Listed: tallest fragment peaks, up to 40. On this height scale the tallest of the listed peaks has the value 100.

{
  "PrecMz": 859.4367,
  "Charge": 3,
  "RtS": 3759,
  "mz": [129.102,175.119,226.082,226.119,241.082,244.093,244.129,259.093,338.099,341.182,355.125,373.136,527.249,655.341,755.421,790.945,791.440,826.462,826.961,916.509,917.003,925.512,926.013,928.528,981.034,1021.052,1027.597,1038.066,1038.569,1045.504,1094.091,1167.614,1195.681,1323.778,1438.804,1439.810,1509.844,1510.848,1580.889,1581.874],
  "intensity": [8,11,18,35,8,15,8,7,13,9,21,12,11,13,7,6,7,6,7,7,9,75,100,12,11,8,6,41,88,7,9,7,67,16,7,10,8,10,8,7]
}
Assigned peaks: {"175.119": "y1 +R", "928.528": "y8", "1027.597": "y9 +V", "1195.681": "y11 +PA", "1323.778": "y12 +K", "1438.804": "y13 +D", "1509.844": "y14 +A", "755.421": "y14 2+", "1580.889": "y15 +A", "790.945": "y15 2+", "826.462": "y16 2+ +A", "925.512": "y18 2+ +PT", "1038.066": "y20 2+ +PQ", "244.093": "b2 +EN", "373.136": "b3 +E", "916.509": "y18-H2O 2+", "917.003": "y18-NH3 2+", "981.034": "y19-NH3 2+", "226.082": "b2-H2O", "355.125": "b3-H2O", "226.119": "int(PQ)", "241.082": "int(EE-H2O)", "244.129": "int(DK)", "259.093": "int(EE)", "341.182": "int(DKP)", "527.249": "int(PTAAAD)", "791.440": "y15 2+ 13C", "826.961": "y16 2+ 13C", "926.013": "y18 2+ 13C", "1038.569": "y20 2+ 13C", "1439.810": "y13 13C", "1510.848": "y14 13C"}
Best match: ENEEPQPTAAADKPAVNAQLLVDR
Posterior probability: 99%
Other candidates: -
Molecular formula: C109H178N32O40; Precursor error: +0.2 ppm; Explained intensity: 90%; Cleavages seen: 13 of 23; Protein match: Transmembrane protein (TGME49_293440, A0A125YRE1); Species: Toxoplasma gondii; Measured neutral mass: 2575.288 Da

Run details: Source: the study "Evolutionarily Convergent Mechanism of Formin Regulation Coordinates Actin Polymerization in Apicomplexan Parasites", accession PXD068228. The sample comes from Toxoplasma gondii ME49. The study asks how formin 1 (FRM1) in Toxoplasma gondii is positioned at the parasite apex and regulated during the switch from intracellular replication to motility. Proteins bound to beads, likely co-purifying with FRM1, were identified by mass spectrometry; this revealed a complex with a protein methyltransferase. The peptides result from digestion with trypsin. Note that the instrument was Orbitrap Eclipse.